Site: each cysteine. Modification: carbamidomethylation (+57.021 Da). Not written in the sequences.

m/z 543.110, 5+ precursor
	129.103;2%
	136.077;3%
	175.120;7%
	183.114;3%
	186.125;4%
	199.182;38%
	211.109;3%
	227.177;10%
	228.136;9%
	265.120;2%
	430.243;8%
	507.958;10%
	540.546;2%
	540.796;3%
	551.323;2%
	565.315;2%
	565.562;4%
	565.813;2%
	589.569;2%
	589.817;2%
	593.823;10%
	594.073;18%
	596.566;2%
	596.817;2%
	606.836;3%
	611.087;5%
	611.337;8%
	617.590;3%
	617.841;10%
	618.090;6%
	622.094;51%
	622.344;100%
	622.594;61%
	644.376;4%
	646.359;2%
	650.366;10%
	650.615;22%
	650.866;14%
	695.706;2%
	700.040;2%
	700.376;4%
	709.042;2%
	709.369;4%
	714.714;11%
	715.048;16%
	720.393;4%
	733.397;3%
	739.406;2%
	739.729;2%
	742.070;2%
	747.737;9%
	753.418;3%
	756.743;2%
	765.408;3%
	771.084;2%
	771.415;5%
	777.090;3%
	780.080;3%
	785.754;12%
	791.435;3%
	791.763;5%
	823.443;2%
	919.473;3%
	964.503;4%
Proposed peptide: IIINVGGTRHETYRSTLRTLPGTR
Match probability: 0.90
Also possible: -
Formula: C117H199N39O35; Calculated mass: 2710.4991 Da; Matched intensity: 18%; Bond coverage: 10 of 23; Precursor neutral mass: 2710.514 Da; Order not shown by the fragments: G6-E11, Y13-R14, S15-R18, T19-L20, P21-T23
Fragment ions:
a2 199.18
y13 3+ 507.96
b2 227.18
y4 430.24
y1 175.12
y21 3+ M+1 791.76
y6 644.38
y19 3+ 720.39
Imm-Y 136.08
y20 3+ 753.42
y21 3+ 791.44
y10 2+ 551.32
b12 2+ 646.36

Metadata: Organism: Homo sapiens. Protein cleavage by trypsin. How were the ions fragmented? By HCD.